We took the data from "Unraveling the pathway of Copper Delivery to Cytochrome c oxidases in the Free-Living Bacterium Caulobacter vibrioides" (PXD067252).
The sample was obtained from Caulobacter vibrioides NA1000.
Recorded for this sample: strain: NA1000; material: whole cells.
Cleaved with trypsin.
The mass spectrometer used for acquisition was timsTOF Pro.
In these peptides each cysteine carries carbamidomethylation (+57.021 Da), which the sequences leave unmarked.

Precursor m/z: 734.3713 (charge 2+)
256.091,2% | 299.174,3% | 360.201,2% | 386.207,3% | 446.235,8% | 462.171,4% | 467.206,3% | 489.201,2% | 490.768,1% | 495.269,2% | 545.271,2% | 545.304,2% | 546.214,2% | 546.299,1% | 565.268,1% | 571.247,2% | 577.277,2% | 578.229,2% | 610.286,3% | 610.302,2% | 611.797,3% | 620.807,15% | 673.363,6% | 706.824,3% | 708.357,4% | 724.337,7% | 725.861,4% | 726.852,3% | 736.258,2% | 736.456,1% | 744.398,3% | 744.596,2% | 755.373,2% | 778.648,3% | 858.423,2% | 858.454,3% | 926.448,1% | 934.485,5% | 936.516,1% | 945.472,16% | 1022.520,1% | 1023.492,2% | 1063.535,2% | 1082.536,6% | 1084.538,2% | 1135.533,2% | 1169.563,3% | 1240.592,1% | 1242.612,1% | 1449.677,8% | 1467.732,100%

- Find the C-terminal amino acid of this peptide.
  Arginine, symbol R.

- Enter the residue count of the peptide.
  Peptide length = 15 residues.

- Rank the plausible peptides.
  NIASHSNAGAVSSPR (99%)

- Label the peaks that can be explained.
  b3	299.174
b4	386.207
y4	446.235
y5	545.304
b6	610.302
y13-H2O++	611.797
y13++	620.807
y7	673.363
b7	724.337
p-NH3++	725.861
y8	744.398
y9	858.454
y10	945.472
b11	1022.520
y11	1082.536
y12	1169.563
y13	1240.592
p	1467.732

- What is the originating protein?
  N-succinylarginine dihydrolase 1 (astB1, Q9AAL4), residues 24 to 38.

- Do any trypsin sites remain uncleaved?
  No site was missed.

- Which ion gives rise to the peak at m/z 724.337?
  The identity of the m/z 724.337 peak is b7: the first 7 residues (NIASHSN), charge 1+.